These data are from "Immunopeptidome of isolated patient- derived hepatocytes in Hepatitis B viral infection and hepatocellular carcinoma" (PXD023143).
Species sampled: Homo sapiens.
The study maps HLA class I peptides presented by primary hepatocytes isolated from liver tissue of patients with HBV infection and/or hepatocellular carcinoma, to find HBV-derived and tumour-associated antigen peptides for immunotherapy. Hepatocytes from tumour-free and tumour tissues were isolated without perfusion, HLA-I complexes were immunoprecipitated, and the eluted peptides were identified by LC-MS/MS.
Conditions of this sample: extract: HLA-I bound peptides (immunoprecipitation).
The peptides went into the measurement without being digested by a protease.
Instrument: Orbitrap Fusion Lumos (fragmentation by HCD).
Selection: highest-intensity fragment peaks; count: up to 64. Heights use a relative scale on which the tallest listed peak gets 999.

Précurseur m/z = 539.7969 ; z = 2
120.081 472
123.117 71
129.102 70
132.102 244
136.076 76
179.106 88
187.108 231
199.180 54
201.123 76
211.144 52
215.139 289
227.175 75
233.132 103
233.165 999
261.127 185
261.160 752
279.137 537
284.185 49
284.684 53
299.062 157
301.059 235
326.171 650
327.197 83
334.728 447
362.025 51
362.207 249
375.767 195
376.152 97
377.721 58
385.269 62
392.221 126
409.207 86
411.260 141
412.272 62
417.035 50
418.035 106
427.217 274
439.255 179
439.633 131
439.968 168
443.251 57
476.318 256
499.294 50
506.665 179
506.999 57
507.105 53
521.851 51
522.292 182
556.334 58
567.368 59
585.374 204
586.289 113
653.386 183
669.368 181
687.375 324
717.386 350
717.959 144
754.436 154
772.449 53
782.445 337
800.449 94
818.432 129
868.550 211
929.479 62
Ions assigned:
132.102	y1
279.137	y2
392.221	y3
717.386	y6
818.432	y7
261.160	b2
362.207	b3
687.375	b6
800.449	b7
215.139	y2-CH4SO
261.127	y2-H2O
443.251	y4-CH4SO
556.334	y5-CH4SO
653.386	y6-CH4SO
754.436	y7-CH4SO
782.445	b7-H2O
929.479	b8-H2O
233.165	a2
211.144	internal PL
326.171	internal PLD
376.152	internal DIM[Oxidation]
427.217	internal TPLD
439.255	internal PLDI
586.289	internal PLDIM[Oxidation]
120.081	imm. F
Match: FLTPLDIM[Oxidation]L
Conf.: 99%
Modifications: oxidation on M8 | Elemental formula: C51H83N9O14S | Calculated mass: 1077.5780 Da | Precursor mass error: +1.1 ppm | Intensity explained: 60% | Cleavages seen: 5 of 8 | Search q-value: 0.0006 | Protein's organism: Homo sapiens | Precursor neutral mass: 1077.579 Da